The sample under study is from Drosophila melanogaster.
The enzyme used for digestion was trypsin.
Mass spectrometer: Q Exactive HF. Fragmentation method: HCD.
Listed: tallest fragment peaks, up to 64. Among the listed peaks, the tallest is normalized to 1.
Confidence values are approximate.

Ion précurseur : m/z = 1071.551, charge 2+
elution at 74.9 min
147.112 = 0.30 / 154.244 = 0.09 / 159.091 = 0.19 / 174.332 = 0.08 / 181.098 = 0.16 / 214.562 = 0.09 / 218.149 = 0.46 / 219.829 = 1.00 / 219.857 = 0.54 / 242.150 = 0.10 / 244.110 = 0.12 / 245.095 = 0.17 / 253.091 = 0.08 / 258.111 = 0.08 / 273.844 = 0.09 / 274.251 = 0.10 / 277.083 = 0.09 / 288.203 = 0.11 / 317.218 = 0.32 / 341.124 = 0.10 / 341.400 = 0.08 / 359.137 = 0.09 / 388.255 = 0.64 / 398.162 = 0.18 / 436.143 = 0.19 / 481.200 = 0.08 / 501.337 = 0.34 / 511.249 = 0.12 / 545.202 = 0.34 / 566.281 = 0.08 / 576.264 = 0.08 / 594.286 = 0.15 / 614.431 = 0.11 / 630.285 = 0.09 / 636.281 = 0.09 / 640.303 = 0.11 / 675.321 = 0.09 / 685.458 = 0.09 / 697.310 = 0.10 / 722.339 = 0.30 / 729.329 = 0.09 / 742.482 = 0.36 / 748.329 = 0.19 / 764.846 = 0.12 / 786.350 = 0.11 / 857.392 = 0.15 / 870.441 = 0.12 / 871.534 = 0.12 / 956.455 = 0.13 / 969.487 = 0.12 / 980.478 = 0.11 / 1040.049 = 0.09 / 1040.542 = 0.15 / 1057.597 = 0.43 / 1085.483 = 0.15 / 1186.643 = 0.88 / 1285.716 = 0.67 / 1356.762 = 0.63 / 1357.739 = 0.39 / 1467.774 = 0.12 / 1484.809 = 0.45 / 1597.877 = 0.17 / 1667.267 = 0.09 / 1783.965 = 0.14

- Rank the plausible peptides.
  {"M(ox)PNGELQAVEWEGALIAVAK": "near certain, 99%"}

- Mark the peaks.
  y1 = 147.112; immonium W = 159.091; b2-CH4SO = 181.098; y2 = 218.149; internal LQ = 242.150; b2 = 245.095; y3 = 317.218; b3-H2O = 341.124; b3 = 359.137; y4 = 388.255; y5 = 501.337; internal PNGEL = 511.249; b5 = 545.202; b6-CH4SO = 594.286; y6 = 614.431; y7 = 685.458; y8 = 742.482; b7 = 786.350; b8 = 857.392; y9 = 871.534; b9 = 956.455; y10 = 1057.597; b10 = 1085.483; y11 = 1186.643; y12 = 1285.716; y13 = 1356.762; y14-NH3 = 1467.774; y14 = 1484.809; y15 = 1597.877; y17 = 1783.965

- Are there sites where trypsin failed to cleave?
  No.

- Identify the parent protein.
  NADH-ubiquinone oxidoreductase 75 kDa subunit, mitochondrial (ND-75, Q94511), residues 323 to 342 (shared; other genes: 1).

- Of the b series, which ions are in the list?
  b2, b3, b5, b7, b8, b9 and b10.